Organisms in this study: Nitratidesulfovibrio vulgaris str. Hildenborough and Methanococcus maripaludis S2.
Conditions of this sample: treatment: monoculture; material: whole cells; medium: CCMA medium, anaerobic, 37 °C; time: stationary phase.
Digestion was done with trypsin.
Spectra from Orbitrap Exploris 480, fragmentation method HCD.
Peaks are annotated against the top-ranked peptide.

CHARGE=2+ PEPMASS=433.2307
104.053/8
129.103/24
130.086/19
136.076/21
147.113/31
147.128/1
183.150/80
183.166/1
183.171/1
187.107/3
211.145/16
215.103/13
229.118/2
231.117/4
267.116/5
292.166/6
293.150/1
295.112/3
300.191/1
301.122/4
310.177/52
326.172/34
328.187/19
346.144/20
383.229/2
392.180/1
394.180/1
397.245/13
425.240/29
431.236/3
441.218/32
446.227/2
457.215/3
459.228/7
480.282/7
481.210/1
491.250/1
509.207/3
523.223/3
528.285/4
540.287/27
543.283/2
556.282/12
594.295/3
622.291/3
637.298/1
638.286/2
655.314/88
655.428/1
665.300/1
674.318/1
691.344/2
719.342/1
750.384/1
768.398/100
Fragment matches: y1 147.113, y2 310.177, y3 441.218, y4 540.287, y5 655.314, y6 768.398, b2 211.145, b3 326.172, b4 425.240, b5 556.282, b6 719.342, y1-18 129.103, y1-17 130.086, y2-18 292.166, y2-17 293.150, y5-18 637.298, y5-17 638.286, y6-18 750.384, a2 183.150, a4 397.245, a5 528.285, internal-DV-28 187.107, internal-DV 215.103, internal-LD 229.118, internal-VM 231.117, internal-MY-28 267.116, internal-MY 295.112, internal-LDV 328.187, internal-DVM 346.144, internal-VMY 394.180, internal-LDVM 459.228, internal-DVMY 509.207, Imm-M 104.053, Imm-Y 136.076
Leading candidate: PLDVMYK
Reliability: near certain
Elemental formula: C40H64N8O11S | Calculated monoisotopic mass: 864.4415 Da | Precursor error: +6.1 ppm | Share of listed intensity explained: 94% | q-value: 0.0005 | Taxon: Methanococcus maripaludis | Observed mass: 864.447 Da | Termini: one end was not made by the enzyme | Residues whose order the peaks leave open: none